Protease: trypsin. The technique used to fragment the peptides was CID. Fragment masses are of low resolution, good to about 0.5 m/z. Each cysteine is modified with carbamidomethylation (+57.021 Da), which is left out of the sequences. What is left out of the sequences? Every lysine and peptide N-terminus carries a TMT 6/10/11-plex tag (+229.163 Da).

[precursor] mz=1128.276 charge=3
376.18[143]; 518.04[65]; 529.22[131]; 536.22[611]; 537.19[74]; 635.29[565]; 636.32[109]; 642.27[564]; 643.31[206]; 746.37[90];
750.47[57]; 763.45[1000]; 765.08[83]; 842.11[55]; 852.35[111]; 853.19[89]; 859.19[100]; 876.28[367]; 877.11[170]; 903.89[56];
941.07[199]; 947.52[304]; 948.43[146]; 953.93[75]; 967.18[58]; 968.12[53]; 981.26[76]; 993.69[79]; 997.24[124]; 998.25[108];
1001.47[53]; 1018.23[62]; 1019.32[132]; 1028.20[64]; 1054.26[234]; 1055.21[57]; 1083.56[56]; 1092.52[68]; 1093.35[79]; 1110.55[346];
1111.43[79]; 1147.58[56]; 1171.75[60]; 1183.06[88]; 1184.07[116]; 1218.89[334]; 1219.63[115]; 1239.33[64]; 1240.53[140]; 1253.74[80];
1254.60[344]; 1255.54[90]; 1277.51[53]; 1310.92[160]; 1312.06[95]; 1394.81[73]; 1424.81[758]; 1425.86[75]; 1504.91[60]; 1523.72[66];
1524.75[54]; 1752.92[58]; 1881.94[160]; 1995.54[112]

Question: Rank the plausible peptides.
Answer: DLALPIGNELEEDLEILEEAALQVCK (prob. 99%)

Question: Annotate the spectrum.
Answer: 376.18 [y1] | 529.22 [b3] | 536.22 [y2] | 537.19 [y2 M+1] | 635.29 [y3] | 636.32 [y3 M+1] | 642.27 [b4] | 643.31 [b4 M+1] | 746.37 [y4-NH3] | 763.45 [y4] | 852.35 [b6] | 876.28 [b14++ or y5] | 941.07 [b15++] | 947.52 [y6] | 948.43 [y6 M+1] | 997.24 [b16++] | 1001.47 [y7-NH3] | 1054.26 [b17++] | 1147.58 [y8] | 1171.75 [y18-H2O++] | 1183.06 [b19++] | 1218.89 [b20++] | 1254.60 [b21++] | 1310.92 [b22++] | 1394.81 [b11] | 1523.72 [b12] | 1524.75 [b12 M+1]

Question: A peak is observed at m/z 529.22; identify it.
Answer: The peak at m/z 529.22 comes from b3, that is, the first 3 residues (DLA), charge 1+.

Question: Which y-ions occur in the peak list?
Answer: y1, y2, y3, y4, y6 and y8.

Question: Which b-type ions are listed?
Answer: b3, b4, b6, b11, b12, b15, b16, b17, b19, b20, b21 and b22.

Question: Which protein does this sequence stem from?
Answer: E3 ubiquitin-protein ligase MYCBP2 (MYCBP2, O75592), residues 2177 to 2202.